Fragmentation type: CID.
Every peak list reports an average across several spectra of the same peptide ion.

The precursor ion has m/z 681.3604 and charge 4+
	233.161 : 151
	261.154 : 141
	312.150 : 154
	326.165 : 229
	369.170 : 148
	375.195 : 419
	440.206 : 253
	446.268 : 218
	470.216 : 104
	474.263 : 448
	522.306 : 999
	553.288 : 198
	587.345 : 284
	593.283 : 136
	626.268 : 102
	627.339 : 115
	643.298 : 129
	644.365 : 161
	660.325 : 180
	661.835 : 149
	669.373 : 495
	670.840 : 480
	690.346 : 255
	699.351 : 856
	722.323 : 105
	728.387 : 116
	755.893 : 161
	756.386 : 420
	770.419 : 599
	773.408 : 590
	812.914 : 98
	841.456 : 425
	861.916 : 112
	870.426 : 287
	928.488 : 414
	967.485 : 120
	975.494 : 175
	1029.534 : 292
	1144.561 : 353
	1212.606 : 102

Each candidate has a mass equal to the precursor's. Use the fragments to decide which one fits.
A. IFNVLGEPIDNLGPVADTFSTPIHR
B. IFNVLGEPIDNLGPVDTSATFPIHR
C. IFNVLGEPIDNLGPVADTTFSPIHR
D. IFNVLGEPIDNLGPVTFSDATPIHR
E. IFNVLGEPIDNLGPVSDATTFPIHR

Selected: B, IFNVLGEPIDNLGPVDTSATFPIHR. In terms of matched b and y ions, the counts are 15 for A, 20 for B, 16 for C, 15 for D and 17 for E.

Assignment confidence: almost certain, 99%
Matched peaks: 522.306 -> y4; 699.351 -> y13(2+); 770.419 -> y6; 773.408 -> b7; 669.373 -> y5; 670.840 -> y12(2+); 474.263 -> b4; 841.456 -> y7; 756.386 -> b7-NH3; 375.195 -> b3; 928.488 -> y8; 1144.561 -> y10; 1029.534 -> y9; 870.426 -> y16(2+); 587.345 -> b5; 690.346 -> y13-H2O(2+); 440.206 -> int. PIDN; 326.165 -> int. PID; 446.268 -> a4; 553.288 -> int. PIDNL; 975.494 -> y18(2+); 755.893 -> y14(2+); 644.365 -> b6; 312.150 -> int. PVD; 233.161 -> a2; 661.835 -> y12-H2O(2+); 369.170 -> int. GPVD; 261.154 -> b2; 627.339 -> b6-NH3; 861.916 -> y16-NH3(2+); 1212.606 -> b11; 812.914 -> y15(2+)